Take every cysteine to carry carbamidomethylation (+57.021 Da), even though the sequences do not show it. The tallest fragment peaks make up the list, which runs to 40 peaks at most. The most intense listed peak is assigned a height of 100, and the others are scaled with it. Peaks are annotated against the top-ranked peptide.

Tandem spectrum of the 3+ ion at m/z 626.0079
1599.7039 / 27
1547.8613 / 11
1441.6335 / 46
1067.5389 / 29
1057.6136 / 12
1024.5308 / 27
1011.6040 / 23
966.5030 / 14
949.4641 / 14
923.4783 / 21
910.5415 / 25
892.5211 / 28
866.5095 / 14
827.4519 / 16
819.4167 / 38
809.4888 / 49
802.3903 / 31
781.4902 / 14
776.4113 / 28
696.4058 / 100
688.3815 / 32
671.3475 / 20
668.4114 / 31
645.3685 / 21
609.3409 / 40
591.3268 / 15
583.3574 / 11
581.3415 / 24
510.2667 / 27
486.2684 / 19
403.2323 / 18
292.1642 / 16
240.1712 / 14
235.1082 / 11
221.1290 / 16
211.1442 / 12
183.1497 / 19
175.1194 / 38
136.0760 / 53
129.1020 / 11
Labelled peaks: 175.1194 [y1 +R] | 403.2323 [y3 +LD] | 688.3815 [y5 +NK[Carbamyl]] | 819.4167 [y6 +M] | 1067.5389 [y8 +TF] | 486.2684 [b4] | 292.1642 [b5 2+ +P] | 696.4058 [b6 +I] | 809.4888 [b7 +L] | 910.5415 [b8 +T] | 1057.6136 [b9 +F] | 671.3475 [y5-NH3] | 802.3903 [y6-NH3] | 949.4641 [y7-NH3] | 892.5211 [b8-H2O] | 668.4114 [a6] | 781.4902 [a7] | 183.1497 [int. PI-CO] | 211.1442 [int. PI]
Matches:
  LRDTPILTFMNK[Carbamyl]LDR (strong)
PTMs: carbamylation on K12
Elemental formula: C82H138N24O24S
Monoisotopic mass: 1875.0037 Da
Precursor mass error: -0.9 ppm
Share of listed intensity explained: 54%
Bond coverage: 9 of 14
Protein's organism: Enterobacter cloacae
Precursor neutral mass: 1875.002 Da

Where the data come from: Origin (species): Enterobacter cloacae. Conditions of this sample: strain: ATCC 23355; material: cell lysate; extract: streptavidin enrichment of click-labelled proteins. Enzymatic digestion was performed using trypsin. Instrument: Q Exactive Plus. Note that fragments of known charge are reported as if singly charged.